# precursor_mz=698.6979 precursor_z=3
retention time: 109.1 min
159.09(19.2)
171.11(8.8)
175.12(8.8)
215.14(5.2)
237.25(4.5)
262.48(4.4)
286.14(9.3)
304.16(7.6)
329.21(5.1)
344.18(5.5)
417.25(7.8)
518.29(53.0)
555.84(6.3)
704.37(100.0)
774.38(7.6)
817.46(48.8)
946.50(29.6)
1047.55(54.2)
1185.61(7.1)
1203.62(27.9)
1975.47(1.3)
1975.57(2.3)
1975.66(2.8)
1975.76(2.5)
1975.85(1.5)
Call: GLDYLESLGVTELWTLER
Match confidence: very high
Chemical formula: C95H148N22O31 | Theoretical neutral mass: 2093.0681 Da | Intensity explained: 90% | Bond coverage: 11 of 17 | Organism: Sordaria macrospora | Residues whose order the peaks leave open: G1-L2, Y4-L8, G9-V10
Ions assigned: W immonium at 159.09, b2 at 171.11, y1 at 175.12, b3 at 286.14, y2 at 304.16, y5-NH3++ at 344.18, y3 at 417.25, y4 at 518.29, y5 at 704.37, y6 at 817.46, y7 at 946.50, b10 at 1047.55, y10-H2O at 1185.61, y10 at 1203.62

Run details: Organism(s): Sordaria macrospora. Conditions of this sample: strain: R19027 (wild type); genotype: wild type; genome: PRJNA391581; material: mycelium; time: 7 days; medium: BMM liquid medium; method: trypsin digestion, pH 8. The digesting enzyme was trypsin.